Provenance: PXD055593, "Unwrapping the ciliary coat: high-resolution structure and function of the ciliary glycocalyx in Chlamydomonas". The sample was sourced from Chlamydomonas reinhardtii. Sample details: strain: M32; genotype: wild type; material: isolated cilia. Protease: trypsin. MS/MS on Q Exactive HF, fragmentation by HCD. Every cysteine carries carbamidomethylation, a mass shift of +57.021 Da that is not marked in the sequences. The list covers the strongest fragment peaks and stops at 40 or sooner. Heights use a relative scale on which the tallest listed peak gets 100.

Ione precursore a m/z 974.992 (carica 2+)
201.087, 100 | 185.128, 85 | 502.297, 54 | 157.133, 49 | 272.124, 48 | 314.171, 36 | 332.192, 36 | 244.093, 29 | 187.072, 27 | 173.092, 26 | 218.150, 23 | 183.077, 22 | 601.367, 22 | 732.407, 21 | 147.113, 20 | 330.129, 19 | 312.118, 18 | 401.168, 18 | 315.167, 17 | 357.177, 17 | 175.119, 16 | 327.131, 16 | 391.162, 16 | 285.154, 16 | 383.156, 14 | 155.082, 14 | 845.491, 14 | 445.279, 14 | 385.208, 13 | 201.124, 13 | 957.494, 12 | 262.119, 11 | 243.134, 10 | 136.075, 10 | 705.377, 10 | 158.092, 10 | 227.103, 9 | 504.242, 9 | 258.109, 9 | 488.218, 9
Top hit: LAEAEAEFNELMVGLNAK
Probability correct: 99%
Chemical formula: C85H137N21O29S
Calculated mass: 1947.9612 Da
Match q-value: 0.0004
From protein: Dynein axonemal heavy chain 7 (CHLRE_05g244250v5, A0A2K3DSC5)
Location: 3094-3111
Taxon: Chlamydomonas reinhardtii
Annotation: 147.113 y1, 157.133 a2, 173.092 internal AE-CO, 183.077 internal AE-H2O, 185.128 b2, 201.087 internal AE, 201.124 y2-NH3, 218.150 y2, 243.134 internal EL, 244.093 internal NE, 262.119 internal FN, 272.124 internal AEA, 285.154 internal GLN, 312.118 internal EAE-H2O, 314.171 b3, 315.167 y3-NH3, 330.129 internal EAE, 332.192 y3, 357.177 internal NEL, 385.208 b4, 391.162 internal EFN, 401.168 internal AEAE, 445.279 y4, 488.218 internal NELM, 502.297 y5, 504.242 internal FNEL, 601.367 y6, 732.407 y7, 845.491 y8